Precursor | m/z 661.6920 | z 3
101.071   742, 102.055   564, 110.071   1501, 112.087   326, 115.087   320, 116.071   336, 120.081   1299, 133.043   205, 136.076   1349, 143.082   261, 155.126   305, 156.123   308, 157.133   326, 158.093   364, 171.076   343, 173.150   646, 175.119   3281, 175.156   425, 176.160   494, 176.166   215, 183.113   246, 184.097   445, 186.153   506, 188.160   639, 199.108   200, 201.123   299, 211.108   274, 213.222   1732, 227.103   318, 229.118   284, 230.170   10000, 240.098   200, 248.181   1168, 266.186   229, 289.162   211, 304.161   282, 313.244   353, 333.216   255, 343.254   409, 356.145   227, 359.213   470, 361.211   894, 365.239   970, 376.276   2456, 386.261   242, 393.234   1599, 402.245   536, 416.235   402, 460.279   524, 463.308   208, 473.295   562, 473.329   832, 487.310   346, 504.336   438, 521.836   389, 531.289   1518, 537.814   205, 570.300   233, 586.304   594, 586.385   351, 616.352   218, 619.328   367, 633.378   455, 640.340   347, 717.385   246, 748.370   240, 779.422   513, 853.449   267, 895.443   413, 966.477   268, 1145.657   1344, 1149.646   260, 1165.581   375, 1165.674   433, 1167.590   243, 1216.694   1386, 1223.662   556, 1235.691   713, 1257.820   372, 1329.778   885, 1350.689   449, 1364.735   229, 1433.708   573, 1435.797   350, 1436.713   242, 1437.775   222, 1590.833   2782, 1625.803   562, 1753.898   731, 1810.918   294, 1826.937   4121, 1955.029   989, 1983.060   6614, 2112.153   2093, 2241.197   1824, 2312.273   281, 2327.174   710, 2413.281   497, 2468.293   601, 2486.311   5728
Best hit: (+229.16)-YPEEFALRDQEK(+229.16), very strong
Mods: a TMT 6/10/11-plex tag on the N-terminus and a TMT 6/10/11-plex tag on K12 | Calculated monoisotopic mass: 1982.0515 Da | Mass error: +1.4 ppm | Explained intensity: 38% | Cleavages seen: 7 of 11 | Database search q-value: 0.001 | Protein's organism: Homo sapiens
What each peak is:
- imm. Q, 101.071
- imm. E, 102.055
- imm. R-NH3, 112.087
- imm. F, 120.081
- imm. Y, 136.076
- whole tag, 230.170
- a1, 365.239
- y1, 376.276
- b1, 393.234
- y2-H2O, 487.310
- y3-NH3, 616.352
- b3, 619.328
- y3, 633.378
- b4, 748.370
- b5, 895.443
- b6, 966.477
- y8, 1235.691
- b9, 1350.689
- y9, 1364.735
- y11, 1590.833
- precursor, 1983.060

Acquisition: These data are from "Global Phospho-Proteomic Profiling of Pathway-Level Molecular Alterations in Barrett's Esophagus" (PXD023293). Species: Homo sapiens. Recorded for this sample: material: esophageal biopsy; multiplexed: Barrett's esophagus, paired adjacent normal and non-Barrett's control biopsies. Digestion: trypsin. Instrument | Q Exactive HF-X. Peaks come from MaxQuant's processed lists, in which most multiply charged fragments are given as 1+.